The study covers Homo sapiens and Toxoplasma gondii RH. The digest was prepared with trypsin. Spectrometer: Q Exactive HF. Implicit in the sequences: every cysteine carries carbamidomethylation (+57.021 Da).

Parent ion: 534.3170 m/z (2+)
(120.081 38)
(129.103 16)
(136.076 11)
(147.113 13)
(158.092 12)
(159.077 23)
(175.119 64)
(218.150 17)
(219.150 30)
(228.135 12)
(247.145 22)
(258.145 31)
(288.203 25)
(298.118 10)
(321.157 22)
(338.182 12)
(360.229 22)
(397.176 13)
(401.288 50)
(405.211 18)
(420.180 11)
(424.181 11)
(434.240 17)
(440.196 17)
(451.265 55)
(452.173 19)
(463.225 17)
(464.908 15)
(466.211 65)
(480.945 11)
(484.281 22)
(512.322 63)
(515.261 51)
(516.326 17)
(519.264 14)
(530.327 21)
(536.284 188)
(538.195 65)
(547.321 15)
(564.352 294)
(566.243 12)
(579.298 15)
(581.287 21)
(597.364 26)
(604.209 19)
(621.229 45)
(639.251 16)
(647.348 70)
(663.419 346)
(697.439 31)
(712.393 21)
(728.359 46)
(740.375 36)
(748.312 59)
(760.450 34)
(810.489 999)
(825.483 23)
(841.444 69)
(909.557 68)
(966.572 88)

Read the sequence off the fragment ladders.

Since the precursor at m/z 534.3170 has charge 2+, its neutral mass is 1066.619 Da.

y ions, from the C-terminus, starting at water plus a proton (19.018):
y1 175.119: +156.101 = R
y2 338.182: +163.063 = Y
y3 451.265: +113.083 = L/I
y4 564.352: +113.087 = L/I
y5 663.419: +99.067 = V
y6 810.489: +147.070 = F
y7 909.557: +99.068 = V
y8 966.572: +57.015 = G
Going from the last y ion to the whole peptide (MH+): 101.05 = T

From a start of one proton (1.007), the b ions read from the N-terminal end:
b2 159.077: +158.070 = possibly A + S, or G + T
b3 258.145: +99.068 = V
b4 405.211: +147.066 = F

For the matched peptide, TGVFVLLYR, the calculated mass is 1066.618 Da. The steps do not tell L from I, so the letters chosen there are not shown by the ladders.

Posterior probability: 0.99
Peak assignments: 120.081 = imm(F) | 136.076 = imm(Y) | 158.092 = y1-17 | 159.077 = b2 | 175.119 = y1 | 219.150 = int(VF-28) | 247.145 = int(VF) | 258.145 = b3 | 321.157 = y2-17 | 338.182 = y2 | 360.229 = int(FVL) | 405.211 = b4 | 434.240 = y3-17 | 451.265 = y3 | 547.321 = y4-17 | 564.352 = y4 | 663.419 = y5 | 810.489 = y6 | 909.557 = y7 | 966.572 = y8